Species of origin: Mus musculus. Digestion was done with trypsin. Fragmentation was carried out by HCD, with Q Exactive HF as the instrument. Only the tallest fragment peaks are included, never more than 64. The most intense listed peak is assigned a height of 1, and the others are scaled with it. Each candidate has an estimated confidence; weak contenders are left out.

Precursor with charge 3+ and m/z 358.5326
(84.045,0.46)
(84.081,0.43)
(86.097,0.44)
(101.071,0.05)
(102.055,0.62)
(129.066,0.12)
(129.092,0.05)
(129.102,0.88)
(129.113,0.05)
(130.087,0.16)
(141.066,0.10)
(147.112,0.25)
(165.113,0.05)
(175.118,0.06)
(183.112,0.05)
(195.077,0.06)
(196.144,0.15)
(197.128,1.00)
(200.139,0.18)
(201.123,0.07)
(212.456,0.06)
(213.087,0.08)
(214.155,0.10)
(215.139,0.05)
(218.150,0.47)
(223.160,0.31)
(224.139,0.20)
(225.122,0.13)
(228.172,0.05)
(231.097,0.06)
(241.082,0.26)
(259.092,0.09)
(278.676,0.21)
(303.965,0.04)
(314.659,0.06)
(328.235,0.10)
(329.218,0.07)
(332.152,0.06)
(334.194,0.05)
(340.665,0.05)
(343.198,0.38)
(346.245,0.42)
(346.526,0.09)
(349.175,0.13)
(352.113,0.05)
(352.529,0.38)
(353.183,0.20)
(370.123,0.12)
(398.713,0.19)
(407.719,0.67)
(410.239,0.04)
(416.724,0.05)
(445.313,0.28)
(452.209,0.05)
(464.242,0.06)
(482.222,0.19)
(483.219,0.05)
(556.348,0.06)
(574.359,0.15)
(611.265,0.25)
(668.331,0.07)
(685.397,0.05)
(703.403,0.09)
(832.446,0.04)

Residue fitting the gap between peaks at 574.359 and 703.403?
The spacing of 129.044 matches glutamate (E), whose residue mass is 129.043.

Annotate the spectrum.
{"129.102": "y1-H2O", "407.719": "y7-H2O^2", "102.055": "imm. E", "218.150": "y2", "84.045": "imm. E-H2O", "86.097": "imm. L/I", "84.081": "imm. K-NH3", "346.245": "y3", "343.198": "a3", "352.529": "prec-H2O^3", "223.160": "y4^2", "445.313": "y4", "241.082": "int(EE-H2O)", "611.265": "b5-H2O", "147.112": "y1", "278.676": "y5-H2O^2", "353.183": "b3-H2O", "224.139": "b2-H2O", "482.222": "b4-H2O", "200.139": "y2-H2O", "130.087": "y1-NH3", "574.359": "y5", "225.122": "b2-NH3", "328.235": "y3-H2O", "214.155": "a2", "703.403": "y6", "259.092": "int(EE)", "329.218": "y3-NH3", "201.123": "y2-NH3", "231.097": "int(EE-CO)", "556.348": "y5-H2O", "464.242": "b8^2", "165.113": "y3-NH3^2", "101.071": "a1", "228.172": "int(VK)", "685.397": "y6-H2O", "416.724": "y7^2", "832.446": "y7"}

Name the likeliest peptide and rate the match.
QLEEEVKAK (0.99)

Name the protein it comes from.
Myosin-2 (Myh2, G3UW82), residues 1325 to 1333; number of other genes with the same peptide: 1.

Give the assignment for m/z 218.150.
m/z 218.150 represents y2, namely the last 2 residues (AK), charge 1+.